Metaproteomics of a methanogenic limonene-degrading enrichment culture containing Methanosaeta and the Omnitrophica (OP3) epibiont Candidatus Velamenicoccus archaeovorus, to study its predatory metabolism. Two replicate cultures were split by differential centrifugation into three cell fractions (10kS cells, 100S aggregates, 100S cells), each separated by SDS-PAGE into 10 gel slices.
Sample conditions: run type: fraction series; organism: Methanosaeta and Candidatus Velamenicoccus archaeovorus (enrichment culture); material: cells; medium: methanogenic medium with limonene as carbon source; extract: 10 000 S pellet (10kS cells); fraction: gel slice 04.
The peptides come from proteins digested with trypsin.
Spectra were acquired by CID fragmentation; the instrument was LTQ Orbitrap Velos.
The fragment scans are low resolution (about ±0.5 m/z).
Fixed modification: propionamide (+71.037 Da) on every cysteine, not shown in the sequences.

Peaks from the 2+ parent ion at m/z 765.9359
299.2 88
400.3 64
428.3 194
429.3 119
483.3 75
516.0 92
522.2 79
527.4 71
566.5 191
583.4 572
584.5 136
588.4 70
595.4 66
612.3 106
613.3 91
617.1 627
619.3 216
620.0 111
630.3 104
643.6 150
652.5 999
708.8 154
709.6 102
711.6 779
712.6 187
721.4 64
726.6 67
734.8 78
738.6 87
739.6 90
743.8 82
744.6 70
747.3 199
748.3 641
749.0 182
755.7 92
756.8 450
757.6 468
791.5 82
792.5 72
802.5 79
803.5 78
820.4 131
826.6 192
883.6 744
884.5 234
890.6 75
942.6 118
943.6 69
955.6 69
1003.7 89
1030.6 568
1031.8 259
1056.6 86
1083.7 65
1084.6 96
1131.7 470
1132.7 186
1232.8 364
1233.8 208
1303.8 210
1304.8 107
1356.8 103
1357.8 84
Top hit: NLATTFGDKPVIVR - high
Chemical formula: C69H115N19O20
Monoisotopic mass: 1529.8566 Da
Backbone bonds with an ion: 9 of 13
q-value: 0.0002
Precursor neutral mass: 1529.857 Da
Order not shown by the fragments: N1-L2, P10-V13
Explained peaks:
b3	299.2
b4	400.3
b5-H2O	483.3
y9 2+	516.0
y10 2+ or y5-NH3	566.5
y5	583.4
y5 M+1	584.5
y11 2+	617.1
b6-H2O	630.3
y12-H2O 2+	643.6
y12 2+	652.5
y6	711.6
y6 M+1	712.6
precursor-H2O 2+	756.8
b8-H2O	802.5
b8	820.4
y7	826.6
y8	883.6
y8 M+1	884.5
y9	1030.6
y9 M+1	1031.8
y10	1131.7
y10 M+1	1132.7
y11	1232.8
y11 M+1	1233.8
y12	1303.8
y12 M+1	1304.8
b13	1356.8
b13 M+1	1357.8